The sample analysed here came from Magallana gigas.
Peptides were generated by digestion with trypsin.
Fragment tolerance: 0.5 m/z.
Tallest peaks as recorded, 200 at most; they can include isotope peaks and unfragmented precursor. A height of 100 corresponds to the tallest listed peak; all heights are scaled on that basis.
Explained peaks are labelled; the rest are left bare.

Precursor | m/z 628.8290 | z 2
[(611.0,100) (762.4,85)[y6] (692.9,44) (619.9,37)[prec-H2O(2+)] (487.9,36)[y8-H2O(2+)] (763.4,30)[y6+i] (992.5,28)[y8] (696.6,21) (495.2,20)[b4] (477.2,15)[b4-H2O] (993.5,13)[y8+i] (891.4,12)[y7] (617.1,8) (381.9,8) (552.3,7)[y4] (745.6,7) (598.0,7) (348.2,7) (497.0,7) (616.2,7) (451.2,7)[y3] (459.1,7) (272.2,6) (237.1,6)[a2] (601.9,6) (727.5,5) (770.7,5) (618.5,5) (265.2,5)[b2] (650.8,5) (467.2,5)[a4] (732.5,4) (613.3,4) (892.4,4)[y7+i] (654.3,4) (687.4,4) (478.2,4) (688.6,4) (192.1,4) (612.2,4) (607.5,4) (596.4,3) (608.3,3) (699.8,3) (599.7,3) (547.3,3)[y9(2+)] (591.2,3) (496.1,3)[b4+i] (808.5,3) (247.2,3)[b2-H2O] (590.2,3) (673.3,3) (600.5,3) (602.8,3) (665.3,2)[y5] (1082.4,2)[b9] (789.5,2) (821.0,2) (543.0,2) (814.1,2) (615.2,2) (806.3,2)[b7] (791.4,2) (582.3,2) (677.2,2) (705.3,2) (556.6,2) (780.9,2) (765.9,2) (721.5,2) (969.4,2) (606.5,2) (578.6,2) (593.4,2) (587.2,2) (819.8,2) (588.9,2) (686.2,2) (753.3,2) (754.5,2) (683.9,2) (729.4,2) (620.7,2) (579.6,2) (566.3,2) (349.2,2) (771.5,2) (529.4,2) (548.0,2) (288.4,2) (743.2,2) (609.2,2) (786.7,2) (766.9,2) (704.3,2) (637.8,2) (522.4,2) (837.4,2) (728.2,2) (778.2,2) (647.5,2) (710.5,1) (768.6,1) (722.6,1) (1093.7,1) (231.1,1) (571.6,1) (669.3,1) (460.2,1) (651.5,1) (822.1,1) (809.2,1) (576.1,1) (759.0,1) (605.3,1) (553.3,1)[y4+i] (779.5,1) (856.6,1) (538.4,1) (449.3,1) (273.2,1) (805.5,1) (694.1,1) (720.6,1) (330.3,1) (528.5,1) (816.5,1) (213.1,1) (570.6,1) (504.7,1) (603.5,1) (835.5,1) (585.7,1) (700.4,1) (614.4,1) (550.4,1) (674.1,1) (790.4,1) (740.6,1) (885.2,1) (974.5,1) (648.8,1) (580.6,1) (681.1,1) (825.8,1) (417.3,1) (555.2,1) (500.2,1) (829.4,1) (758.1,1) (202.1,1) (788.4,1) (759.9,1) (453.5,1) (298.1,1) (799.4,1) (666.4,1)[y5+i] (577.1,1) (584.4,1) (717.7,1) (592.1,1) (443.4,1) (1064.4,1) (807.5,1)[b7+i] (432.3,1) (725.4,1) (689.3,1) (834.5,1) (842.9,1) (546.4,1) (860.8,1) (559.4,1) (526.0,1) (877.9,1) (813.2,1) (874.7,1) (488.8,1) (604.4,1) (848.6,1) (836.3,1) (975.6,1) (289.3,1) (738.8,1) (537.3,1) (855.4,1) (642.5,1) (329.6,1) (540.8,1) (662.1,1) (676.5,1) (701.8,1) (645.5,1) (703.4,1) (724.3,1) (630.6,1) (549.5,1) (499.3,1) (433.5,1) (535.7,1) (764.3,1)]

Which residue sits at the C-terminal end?
That is arginine (R).

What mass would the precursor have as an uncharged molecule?
1255.643 Da, which is the difference m/z − 1.00728 multiplied by 2.

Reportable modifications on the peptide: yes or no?
No, nothing to report.

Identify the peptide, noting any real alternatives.
YTTEPLTYIR (0.99)